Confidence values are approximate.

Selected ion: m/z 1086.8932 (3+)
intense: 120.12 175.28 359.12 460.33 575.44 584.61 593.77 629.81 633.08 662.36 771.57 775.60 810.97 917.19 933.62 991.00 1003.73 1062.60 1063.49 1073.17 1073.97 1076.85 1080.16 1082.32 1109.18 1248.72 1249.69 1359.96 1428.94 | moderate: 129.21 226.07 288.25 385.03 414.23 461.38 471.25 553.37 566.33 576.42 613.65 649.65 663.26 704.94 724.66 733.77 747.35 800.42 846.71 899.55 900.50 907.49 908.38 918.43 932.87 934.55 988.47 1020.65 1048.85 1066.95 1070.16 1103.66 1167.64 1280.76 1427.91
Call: KVFGSTEGTIFLFPASGTGIWESALSN(deam)TLAR - 0.98
PTMs: deamidation on N27
Error: -0.9 ppm
Intensity explained: 38%
Bonds covered: 15 of 30
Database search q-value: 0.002
Order not fixed by the main ion series: K1-T9, P14-I20, L29-A30
Marked peaks:
F immonium: 120.12
y1: 175.28
y5 2+: 288.25
y3: 359.12
b4-H2O: 414.23
y4: 460.33
y4 iso1: 461.38
y5: 575.44
b11 2+: 584.61
y6: 662.36
y6 iso1: 663.26
y7: 775.60
y8: 846.71
b9: 907.49
y9: 933.62
b10: 1020.65
y10: 1062.60
b11: 1167.64
y11: 1248.72
b12: 1280.76
b13: 1427.91

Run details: The sample was prepared from Methylorubrum extorquens PA1. Conditions of this sample: strain: PA1; material: bacterial cells. Protein digestion was performed with trypsin. Measured on Orbitrap Fusion (HCD). MS2 resolution: low (0.5 m/z tolerance).